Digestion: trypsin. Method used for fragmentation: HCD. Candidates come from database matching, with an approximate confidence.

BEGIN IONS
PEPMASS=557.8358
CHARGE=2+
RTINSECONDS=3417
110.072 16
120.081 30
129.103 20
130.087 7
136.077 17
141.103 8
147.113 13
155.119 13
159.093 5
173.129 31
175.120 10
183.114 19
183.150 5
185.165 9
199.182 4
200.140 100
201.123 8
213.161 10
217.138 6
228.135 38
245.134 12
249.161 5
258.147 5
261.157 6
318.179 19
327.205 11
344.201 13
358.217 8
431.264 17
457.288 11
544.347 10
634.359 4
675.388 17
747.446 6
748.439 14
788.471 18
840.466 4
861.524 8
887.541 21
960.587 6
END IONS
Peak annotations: 147.113 = y1, 261.157 = y2, 318.179 = y3, 431.264 = y4, 544.347 = y5, 675.388 = y6, 788.471 = y7, 887.541 = y8, 228.135 = b2, 327.205 = b3, 129.103 = y1-H2O, 130.087 = y1-NH3, 200.140 = a2, 185.165 = internal IV-CO, 213.161 = internal IV, 217.138 = internal IM-CO, 245.134 = internal IM, 344.201 = internal VIM, 358.217 = internal IML, 457.288 = internal IVIM
Best candidate: NIVIMLIGNK
Assignment confidence: confident
Mass error: -0.9 ppm
Matched intensity: 63%
Precursor neutral mass: 1113.657 Da